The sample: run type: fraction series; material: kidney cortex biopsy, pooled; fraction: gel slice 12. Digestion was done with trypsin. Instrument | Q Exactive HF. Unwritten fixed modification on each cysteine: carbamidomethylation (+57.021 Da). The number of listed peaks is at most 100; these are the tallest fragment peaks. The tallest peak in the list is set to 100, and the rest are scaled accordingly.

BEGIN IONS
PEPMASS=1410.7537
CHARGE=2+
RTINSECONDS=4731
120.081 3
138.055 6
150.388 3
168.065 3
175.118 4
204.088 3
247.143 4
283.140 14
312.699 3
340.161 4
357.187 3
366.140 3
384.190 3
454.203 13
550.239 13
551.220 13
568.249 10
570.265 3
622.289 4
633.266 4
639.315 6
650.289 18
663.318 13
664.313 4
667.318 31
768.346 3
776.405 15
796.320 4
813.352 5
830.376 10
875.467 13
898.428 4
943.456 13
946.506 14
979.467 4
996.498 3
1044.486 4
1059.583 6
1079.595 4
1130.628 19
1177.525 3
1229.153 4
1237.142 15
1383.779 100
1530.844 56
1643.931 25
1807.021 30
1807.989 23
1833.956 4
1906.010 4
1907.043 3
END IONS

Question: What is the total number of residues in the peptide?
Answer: 26 residues long.

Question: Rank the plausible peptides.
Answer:
1. VFTPGQGNNVYIFPGVALAVILCNTR, near certain

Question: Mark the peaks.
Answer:
y13 1383.779
y14 1530.844
y16 1807.021
y15 1643.931
y10 1130.628
y6 776.405
y23++ 1237.142
y8 946.506
internal PGQ 283.140
y4 550.239
internal PGQGN 454.203
y5 663.318
y7 875.467
internal PGQGNN 568.249
y9 1059.583
b2 247.143
internal PGQG 340.161
y1 175.118
F immonium 120.081
b10-H2O 996.498

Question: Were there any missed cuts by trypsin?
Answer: Missed sites: 0.

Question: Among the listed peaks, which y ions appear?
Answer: y1, y4, y5, y6, y7, y8, y9, y10, y13, y14, y15, y16 and y23.

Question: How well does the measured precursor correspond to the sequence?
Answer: Error in ppm: +4.8 (calculated m/z 1410.7469).

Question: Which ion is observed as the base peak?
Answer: m/z 1383.779 is labelled y13, which refers to the last 13 residues (PGVALAVILCNTR), charge 1+.